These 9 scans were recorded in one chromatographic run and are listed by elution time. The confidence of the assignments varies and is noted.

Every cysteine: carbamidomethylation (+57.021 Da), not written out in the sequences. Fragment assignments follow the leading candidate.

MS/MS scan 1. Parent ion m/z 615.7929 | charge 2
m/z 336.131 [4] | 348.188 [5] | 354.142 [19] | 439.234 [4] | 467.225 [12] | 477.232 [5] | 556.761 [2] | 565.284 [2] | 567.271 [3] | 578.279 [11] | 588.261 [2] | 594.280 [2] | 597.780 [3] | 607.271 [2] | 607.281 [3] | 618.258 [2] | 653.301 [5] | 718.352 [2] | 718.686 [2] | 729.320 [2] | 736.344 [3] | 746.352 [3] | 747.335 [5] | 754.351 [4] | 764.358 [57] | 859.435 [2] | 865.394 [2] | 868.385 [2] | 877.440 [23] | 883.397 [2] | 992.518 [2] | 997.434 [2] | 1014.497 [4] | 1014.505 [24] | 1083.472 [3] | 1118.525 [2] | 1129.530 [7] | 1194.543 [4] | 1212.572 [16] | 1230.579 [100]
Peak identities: 336.131 b3-H2O; 348.188 y3; 354.142 b3; 467.225 b4; 477.232 y4; 556.761 y9-NH3++; 578.279 y5; 607.281 precursor-NH3++; 653.301 b5; 736.344 b6-H2O; 746.352 y6-H2O; 747.335 y6-NH3; 754.351 b6; 764.358 y6; 859.435 y7-H2O; 865.394 b7-H2O; 877.440 y7; 883.397 b7; 997.434 b8; 1014.497 y8; 1129.530 y9; 1230.579 precursor
Plausible peptides:
* TDHIWTENSK 99%
Modifications: none | Theoretical neutral mass: 1229.5677 Da | Cleavages seen: 8 of 9 | Measured neutral mass: 1229.571 Da | Specificity: one end was not made by the enzyme

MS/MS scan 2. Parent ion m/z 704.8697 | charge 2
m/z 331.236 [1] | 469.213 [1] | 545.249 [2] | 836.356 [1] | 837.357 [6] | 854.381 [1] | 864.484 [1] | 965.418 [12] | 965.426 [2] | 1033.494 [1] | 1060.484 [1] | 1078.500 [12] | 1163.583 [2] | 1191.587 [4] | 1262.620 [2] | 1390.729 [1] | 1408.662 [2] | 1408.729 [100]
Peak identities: 331.236 y3; 545.249 b4; 837.357 b6; 864.484 y7; 965.418 b7; 1060.484 b8-H2O; 1078.500 b8; 1163.583 a9; 1191.587 b9; 1262.620 b10; 1408.729 precursor
Plausible peptides:
* MRQEYEQLIAK 99%
Modifications: none | Theoretical neutral mass: 1407.7180 Da | Cleavages seen: 6 of 10 | Species: Homo sapiens | Measured neutral mass: 1407.725 Da | Specificity: one end was not made by the enzyme

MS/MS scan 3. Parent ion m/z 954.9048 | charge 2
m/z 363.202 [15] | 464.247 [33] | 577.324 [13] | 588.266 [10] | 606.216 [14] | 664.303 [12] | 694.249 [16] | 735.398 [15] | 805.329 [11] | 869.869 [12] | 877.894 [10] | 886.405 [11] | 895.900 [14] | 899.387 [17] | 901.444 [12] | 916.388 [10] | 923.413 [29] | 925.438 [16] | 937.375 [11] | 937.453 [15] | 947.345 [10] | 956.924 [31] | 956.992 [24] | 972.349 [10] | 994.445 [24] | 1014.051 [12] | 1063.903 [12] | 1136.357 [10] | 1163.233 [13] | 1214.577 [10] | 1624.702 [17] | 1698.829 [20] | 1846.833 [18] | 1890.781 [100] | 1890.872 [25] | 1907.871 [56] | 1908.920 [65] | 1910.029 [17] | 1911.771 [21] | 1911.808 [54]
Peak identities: 363.202 y3; 464.247 y4; 577.324 y5; 735.398 y7; 937.453 y9; 972.349 b9; 1214.577 y11
Plausible peptides:
* M(+15.99)GGGNN(+0.98)FYNSDGTLTSTR 30%
* M(+15.99)GGGN(+0.98)NFYNSDGTLTSTR 30%
* M(+15.99)GGGNNFYN(+0.98)SDGTLTSTR 20%
Measured neutral mass: 1907.795 Da

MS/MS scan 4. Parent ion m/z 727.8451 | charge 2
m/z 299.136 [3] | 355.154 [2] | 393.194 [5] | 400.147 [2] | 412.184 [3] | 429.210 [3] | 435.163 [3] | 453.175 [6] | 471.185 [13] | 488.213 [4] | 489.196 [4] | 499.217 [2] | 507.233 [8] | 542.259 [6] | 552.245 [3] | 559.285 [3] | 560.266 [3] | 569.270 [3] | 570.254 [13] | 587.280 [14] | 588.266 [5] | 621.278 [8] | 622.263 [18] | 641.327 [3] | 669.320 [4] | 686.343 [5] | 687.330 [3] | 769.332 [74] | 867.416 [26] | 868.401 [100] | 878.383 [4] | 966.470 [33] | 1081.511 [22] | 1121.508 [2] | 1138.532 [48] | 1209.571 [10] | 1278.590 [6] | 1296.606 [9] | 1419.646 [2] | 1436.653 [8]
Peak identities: 299.136 b4-H2O; 393.194 y3; 471.185 b6-NH3; 488.213 b6; 507.233 y4; 559.285 a7; 569.270 b7-H2O; 570.254 b7-NH3; 587.280 b7; 622.263 y5; 669.320 b8-NH3; 686.343 b8; 769.332 y6; 868.401 y7; 1081.511 y9; 1121.508 y10-NH3; 1138.532 y10; 1209.571 y11; 1278.590 y12-H2O; 1296.606 y12
Plausible peptides:
* ASSAGNVVFN(+0.98)NSMR 90%
* ASSAGNVVFNN(+0.98)SMR 5%
Modifications: deamidation on N10 | Theoretical neutral mass: 1453.6620 Da | Cleavages seen: 10 of 13 | Measured neutral mass: 1453.676 Da

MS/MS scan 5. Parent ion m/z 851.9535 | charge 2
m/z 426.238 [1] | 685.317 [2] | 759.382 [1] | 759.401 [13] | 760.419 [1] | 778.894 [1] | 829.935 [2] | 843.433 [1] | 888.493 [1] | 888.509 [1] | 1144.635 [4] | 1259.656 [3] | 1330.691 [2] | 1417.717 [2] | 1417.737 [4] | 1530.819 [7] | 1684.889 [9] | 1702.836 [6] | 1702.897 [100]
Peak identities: 426.238 b5-H2O; 685.317 b8-H2O; 759.401 y7; 778.894 b16++; 843.433 precursor-NH3++; 1144.635 y11; 1259.656 y12; 1330.691 y13; 1417.737 y14; 1530.819 y15; 1702.897 precursor
Plausible peptides:
* TALSADGSLKPNQTTAK 90%
Modifications: none | Theoretical neutral mass: 1701.8897 Da | Cleavages seen: 7 of 16 | Species: Chryseobacterium nematophagum | Measured neutral mass: 1701.892 Da | Specificity: one end was not made by the enzyme

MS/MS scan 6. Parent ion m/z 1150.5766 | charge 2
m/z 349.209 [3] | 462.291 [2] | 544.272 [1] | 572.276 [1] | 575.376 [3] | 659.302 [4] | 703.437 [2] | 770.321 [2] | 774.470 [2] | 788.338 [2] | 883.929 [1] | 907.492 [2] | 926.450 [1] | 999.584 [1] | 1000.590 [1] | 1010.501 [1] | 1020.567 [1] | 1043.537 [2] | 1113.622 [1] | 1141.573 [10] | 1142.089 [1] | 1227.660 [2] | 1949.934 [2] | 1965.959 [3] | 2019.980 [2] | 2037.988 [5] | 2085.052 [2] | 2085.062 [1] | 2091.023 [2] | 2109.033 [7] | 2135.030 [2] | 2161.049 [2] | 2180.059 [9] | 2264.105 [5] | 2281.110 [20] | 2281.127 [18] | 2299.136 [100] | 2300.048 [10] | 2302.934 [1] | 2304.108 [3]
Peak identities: 349.209 y3; 462.291 y4; 544.272 b5; 575.376 y5; 659.302 b6; 703.437 y6; 770.321 b7-H2O; 774.470 y7; 788.338 b7; 999.584 y10; 1000.590 y10 M+1; 1113.622 y11; 1141.573 precursor-H2O++; 1227.660 y12; 1965.959 y19-H2O; 2085.052 y20
Plausible peptides:
* TNTINDEN(+0.98)GINNGPAAQLITTK 85%
Modifications: deamidation on N8 | Theoretical neutral mass: 2299.1292 Da | Cleavages seen: 12 of 21 | Species: Chryseobacterium nematophagum | Measured neutral mass: 2299.139 Da

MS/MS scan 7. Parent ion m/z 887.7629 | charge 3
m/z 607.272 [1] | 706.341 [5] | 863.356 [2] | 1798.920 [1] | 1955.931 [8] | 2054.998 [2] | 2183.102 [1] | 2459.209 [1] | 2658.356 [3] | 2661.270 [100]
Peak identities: 607.272 b5; 706.341 b6; 863.356 y7; 1798.920 b17; 1955.931 y18; 2054.998 y19; 2183.102 y20; 2459.209 y22; 2661.270 precursor
Plausible peptides:
* SDFEKVPLAGNAFITHAPDNCTEK 60%
Measured neutral mass: 2660.267 Da

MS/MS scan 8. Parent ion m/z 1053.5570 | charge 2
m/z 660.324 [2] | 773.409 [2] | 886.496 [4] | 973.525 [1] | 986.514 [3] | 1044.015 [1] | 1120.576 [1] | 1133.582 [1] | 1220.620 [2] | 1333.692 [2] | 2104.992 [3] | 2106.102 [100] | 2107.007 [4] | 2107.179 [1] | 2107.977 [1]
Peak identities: 660.324 b6; 773.409 b7; 886.496 b8; 973.525 b9; 986.514 y9; 1120.576 b10; 1133.582 y10; 1220.620 y11; 1333.692 y12; 2106.102 precursor
Plausible peptides:
* SEKSEVIISFPNSEGILEK 90%
Modifications: none | Theoretical neutral mass: 2105.0892 Da | Cleavages seen: 5 of 18 | Measured neutral mass: 2105.099 Da | Specificity: one end was not made by the enzyme

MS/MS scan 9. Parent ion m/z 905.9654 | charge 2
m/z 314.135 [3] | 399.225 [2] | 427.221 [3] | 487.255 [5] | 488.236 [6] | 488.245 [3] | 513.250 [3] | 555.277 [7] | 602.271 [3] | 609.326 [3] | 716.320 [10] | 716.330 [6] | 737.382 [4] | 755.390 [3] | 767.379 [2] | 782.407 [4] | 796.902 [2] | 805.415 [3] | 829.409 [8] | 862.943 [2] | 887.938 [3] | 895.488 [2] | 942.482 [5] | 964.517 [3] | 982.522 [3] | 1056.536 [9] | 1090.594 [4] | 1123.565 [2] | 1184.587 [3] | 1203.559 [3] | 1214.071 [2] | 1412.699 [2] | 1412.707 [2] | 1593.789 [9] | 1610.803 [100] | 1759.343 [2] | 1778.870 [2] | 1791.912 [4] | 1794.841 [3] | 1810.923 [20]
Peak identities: 314.135 int PTD; 399.225 b4; 427.221 int LPTD; 488.236 y4; 555.277 int PTDLQ; 602.271 y5; 609.326 b6-H2O; 716.320 y6; 737.382 b7-H2O; 755.390 b7; 796.902 y14-H2O++; 829.409 y7; 942.482 y8; 964.517 b9-H2O; 982.522 b9; 1056.536 y9; 1184.587 y10; 1412.699 y12; 1593.789 y14-NH3; 1610.803 y14; 1810.923 precursor
Plausible peptides:
* SLPTDLQNLINNPEN(+0.98)K 60%
* SLPTDLQNLINN(+0.98)PENK 30%
Measured neutral mass: 1809.916 Da

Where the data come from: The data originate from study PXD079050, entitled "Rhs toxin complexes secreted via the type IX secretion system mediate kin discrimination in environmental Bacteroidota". Species sampled: Chryseobacterium nematophagum. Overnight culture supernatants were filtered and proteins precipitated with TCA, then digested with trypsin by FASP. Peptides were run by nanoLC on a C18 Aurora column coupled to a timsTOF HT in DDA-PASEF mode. The sample: material: culture supernatant (secreted proteins); genotype: wild type; time: overnight culture; extract: TCA precipitation. The digest was prepared with trypsin. Instrument used: timsTOF HT.